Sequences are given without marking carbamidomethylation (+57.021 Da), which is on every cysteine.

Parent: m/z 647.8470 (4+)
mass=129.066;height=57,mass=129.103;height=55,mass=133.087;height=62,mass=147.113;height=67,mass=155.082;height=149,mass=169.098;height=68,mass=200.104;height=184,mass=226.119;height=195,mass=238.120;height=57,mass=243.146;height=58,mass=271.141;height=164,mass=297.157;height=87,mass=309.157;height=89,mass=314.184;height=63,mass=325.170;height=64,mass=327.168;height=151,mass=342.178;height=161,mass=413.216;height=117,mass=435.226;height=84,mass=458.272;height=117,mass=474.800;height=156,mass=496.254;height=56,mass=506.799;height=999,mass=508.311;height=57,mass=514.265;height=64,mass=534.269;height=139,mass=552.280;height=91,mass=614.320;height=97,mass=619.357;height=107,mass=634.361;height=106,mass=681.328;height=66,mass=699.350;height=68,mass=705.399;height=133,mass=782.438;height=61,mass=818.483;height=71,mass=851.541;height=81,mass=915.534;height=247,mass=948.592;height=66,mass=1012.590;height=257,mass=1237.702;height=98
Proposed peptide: GAAAAATGQPGTAPAGTPGAPPLAGM[Oxidation]AIVK (confidence 99%)
PTMs: oxidation on M26; Molecular formula: C112H186N32O36S; Precursor mass error: +6.2 ppm; Source protein: Transcription intermediary factor 1-beta (TRIM28, Q13263); Organism: Homo sapiens; Observed mass: 2587.359 Da
Annotation: 129.066 (b(2)), 129.103 (y(1)-H2O), 147.113 (y(1)), 155.082 (internal-PG), 169.098 (internal-AP), 200.104 (b(3)), 226.119 (internal-QP), 243.146 (a(4)), 271.141 (b(4)), 297.157 (internal-APAG), 314.184 (a(5)), 327.168 (internal-PGTA), 342.178 (b(5)), 413.216 (b(6)), 458.272 (y(9)²⁺), 474.800 (y(10)-CH4SO²⁺), 496.254 (b(7)-H2O), 506.799 (y(10)²⁺), 514.265 (b(7)), 619.357 (y(13)²⁺), 634.361 (y(6)), 681.328 (b(9)-H2O), 699.350 (b(9)), 705.399 (y(7)), 782.438 (y(17)²⁺), 818.483 (y(8)), 851.541 (y(9)-CH4SO), 915.534 (y(9)), 948.592 (y(10)-CH4SO), 1012.590 (y(10)), 1237.702 (y(13))

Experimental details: The sample derives from Homo sapiens. Digested with trypsin. The experiment used HCD for fragmentation.